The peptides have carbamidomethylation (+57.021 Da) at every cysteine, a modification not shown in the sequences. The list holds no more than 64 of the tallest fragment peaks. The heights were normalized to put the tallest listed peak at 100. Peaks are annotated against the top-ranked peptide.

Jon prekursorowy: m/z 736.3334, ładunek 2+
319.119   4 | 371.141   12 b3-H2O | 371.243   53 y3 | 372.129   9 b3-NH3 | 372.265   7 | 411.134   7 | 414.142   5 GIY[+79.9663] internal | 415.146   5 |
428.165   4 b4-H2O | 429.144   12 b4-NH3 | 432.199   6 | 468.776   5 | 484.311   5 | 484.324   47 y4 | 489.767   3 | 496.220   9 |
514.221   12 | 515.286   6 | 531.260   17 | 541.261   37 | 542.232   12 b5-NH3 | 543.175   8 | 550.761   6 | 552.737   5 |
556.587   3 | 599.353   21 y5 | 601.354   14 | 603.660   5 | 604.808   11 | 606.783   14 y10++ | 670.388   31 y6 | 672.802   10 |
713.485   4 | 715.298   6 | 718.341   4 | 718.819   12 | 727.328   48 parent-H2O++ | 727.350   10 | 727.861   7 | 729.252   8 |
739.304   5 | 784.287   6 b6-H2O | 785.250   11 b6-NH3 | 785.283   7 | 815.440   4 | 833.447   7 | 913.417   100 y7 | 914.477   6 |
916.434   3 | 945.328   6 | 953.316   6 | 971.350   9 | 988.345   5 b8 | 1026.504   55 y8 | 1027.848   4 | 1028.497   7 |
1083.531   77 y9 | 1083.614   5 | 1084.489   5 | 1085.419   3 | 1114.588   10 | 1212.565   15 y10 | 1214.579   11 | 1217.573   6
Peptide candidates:
  QMEGIY[+79.9663]ADIPVR, 0.99
Precursor mass error: -3.8 ppm | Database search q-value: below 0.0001 | Source protein: Nuclear prelamin A recognition factor (NARF, Q9UHQ1) | Species: Homo sapiens | Precursor neutral mass: 1470.652 Da

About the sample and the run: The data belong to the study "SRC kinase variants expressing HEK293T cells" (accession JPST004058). The sample was prepared from Homo sapiens. Recorded for this sample: strain: HEK293T; material: cell lysate; extract: TiO2 phosphopeptide enrichment. Proteolysis: trypsin.